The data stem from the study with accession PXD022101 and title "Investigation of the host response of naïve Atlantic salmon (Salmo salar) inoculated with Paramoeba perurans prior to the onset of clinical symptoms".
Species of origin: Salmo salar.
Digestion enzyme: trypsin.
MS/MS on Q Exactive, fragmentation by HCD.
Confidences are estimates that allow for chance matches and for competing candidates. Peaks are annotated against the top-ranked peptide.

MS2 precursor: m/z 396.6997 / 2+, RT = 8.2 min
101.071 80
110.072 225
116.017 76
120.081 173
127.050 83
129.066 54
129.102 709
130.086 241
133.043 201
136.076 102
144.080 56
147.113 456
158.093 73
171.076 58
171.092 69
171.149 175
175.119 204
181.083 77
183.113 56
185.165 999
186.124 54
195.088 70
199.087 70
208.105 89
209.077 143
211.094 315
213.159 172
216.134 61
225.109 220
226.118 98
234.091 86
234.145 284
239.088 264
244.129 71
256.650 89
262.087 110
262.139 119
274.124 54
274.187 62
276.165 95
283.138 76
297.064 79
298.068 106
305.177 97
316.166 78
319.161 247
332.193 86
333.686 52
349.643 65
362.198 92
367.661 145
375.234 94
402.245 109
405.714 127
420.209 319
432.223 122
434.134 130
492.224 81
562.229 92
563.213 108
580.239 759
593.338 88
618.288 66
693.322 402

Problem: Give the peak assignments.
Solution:
147.113 y1+
262.139 y2+
319.161 y3+
420.209 y4+
580.239 y5+
693.322 y6+
213.159 b2+
129.102 y1-H2O+
130.086 y1-NH3+
244.129 y2-H2O+
562.229 y5-H2O+
563.213 y5-NH3+
185.165 a2+
434.134 int. C(+57.02)TGD
133.043 Imm-C(cam)

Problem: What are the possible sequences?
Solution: VLC(+57.02)TGDK (prob. 0.99)

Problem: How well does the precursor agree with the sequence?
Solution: Calculated m/z: 396.6996; error: +0.1 ppm.